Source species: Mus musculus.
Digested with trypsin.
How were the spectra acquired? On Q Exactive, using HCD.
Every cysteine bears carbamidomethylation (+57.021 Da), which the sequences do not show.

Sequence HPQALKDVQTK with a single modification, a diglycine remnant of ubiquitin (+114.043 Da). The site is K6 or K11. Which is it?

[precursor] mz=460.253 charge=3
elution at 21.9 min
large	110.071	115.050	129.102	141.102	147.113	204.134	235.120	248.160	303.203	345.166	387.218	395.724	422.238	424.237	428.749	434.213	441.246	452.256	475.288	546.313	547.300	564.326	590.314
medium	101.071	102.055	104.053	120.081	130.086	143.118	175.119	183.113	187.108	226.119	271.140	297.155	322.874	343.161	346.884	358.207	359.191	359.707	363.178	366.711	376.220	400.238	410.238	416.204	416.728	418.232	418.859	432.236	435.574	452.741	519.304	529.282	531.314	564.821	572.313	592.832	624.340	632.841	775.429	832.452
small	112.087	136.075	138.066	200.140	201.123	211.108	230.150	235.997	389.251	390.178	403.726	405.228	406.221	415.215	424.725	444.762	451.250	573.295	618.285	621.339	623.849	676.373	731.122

The site is K6, and the peptide is written HPQALK(gg)DVQTK. For y1 at 147.113, y2 at 248.160 and y5 at 590.314, K6 gives a match and placement on K11 gives none.

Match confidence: 0.99
Annotated peaks:
imm(Q) 101.071
imm(H) 110.071
y1-H2O 129.102
y1-NH3 130.086
y1 147.113
int PQ 226.119
y2-H2O 230.150
b2 235.120
y2 248.160
int PQA 297.155
int DVQ 343.161
b3-H2O 345.166
y3-H2O 358.207
y3-NH3 359.191
b3 363.178
y3 376.220
a4 406.221
int PQAL 410.238
b4-H2O 416.204
y6^2 416.728
b4 434.213
b7^2 452.741
y4 475.288
a5 519.304
b5-H2O 529.282
b5 547.300
y5-NH3 573.295
y5 590.314
y10^2 621.339
y6 832.452